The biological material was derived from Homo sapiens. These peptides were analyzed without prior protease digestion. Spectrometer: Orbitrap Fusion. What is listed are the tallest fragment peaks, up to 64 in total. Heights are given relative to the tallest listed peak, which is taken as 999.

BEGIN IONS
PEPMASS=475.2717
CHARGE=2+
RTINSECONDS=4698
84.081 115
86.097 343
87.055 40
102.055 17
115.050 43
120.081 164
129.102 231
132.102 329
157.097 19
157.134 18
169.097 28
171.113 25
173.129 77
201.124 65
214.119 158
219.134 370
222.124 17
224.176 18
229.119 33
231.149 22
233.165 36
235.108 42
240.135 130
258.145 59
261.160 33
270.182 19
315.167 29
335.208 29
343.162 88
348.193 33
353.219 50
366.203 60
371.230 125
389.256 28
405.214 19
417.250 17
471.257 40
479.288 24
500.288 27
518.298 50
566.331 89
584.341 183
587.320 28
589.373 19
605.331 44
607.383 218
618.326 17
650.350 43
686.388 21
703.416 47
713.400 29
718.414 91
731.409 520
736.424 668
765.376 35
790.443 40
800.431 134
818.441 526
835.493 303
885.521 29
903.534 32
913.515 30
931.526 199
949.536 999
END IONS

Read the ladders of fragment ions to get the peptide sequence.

The precursor appears at m/z 475.2717 with charge 2+; its neutral mass is 948.529 Da.

Stepping through the y ions from the C-terminus, beginning from water plus a proton (19.018):
y1 132.102: +113.084 = L/I
y2 219.134: +87.032 = S
y3 366.203: +147.069 = F
y4 479.288: +113.085 = L/I
y5 607.383: +128.095 = K
y6 736.424: +129.041 = E
y7 835.493: +99.069 = V
Intact peptide (MH+) less the final y ion: 114.04 = tentatively N, or G + G

The b series goes from the N-terminus, and its starting value is a proton (1.007):
b ion 115.050: +114.043 = tentatively N, or G + G
b ion 214.119: +99.069 = V
b ion 343.162: +129.043 = E
b ion 471.257: +128.095 = K
b ion 584.341: +113.084 = L/I
b ion 731.409: +147.068 = F
b ion 818.441: +87.032 = S
Gap between the last b ion and the whole peptide (MH+, less water): 113.08 = L/I

So far the sequence reads (114.043 Da)VEKLFSL, with masses in place of the unread parts. Each L may be isoleucine.

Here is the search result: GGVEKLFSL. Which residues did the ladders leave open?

GG accounts for the 114.043 gap (calc. 114.043).
Calculated mass 948.528 Da; observed 948.529 Da.

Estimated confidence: confident
Fragment annotation: 84.081 imm. K-NH3, 86.097 imm. L/I, 87.055 a2, 102.055 imm. E, 115.050 b2, 120.081 imm. F, 129.102 int GV-CO, 132.102 y1, 157.097 int GV, 201.124 y2-H2O, 214.119 b3, 219.134 y2, 229.119 int VE, 233.165 int LF-CO, 235.108 int FS, 240.135 int EK-H2O, 258.145 int EK, 261.160 int LF, 315.167 a4, 343.162 b4, 348.193 y3-H2O, 353.219 int EKL-H2O, 366.203 y3, 371.230 int EKL, 389.256 int KLF, 471.257 b5, 479.288 y4, 518.298 int EKLF, 566.331 b6-H2O, 584.341 b6, 589.373 y5-H2O, 607.383 y5, 703.416 a7, 713.400 b7-H2O, 718.414 y6-H2O, 731.409 b7, 736.424 y6, 790.443 a8, 800.431 b8-H2O, 818.441 b8, 835.493 y7, 949.536 precursor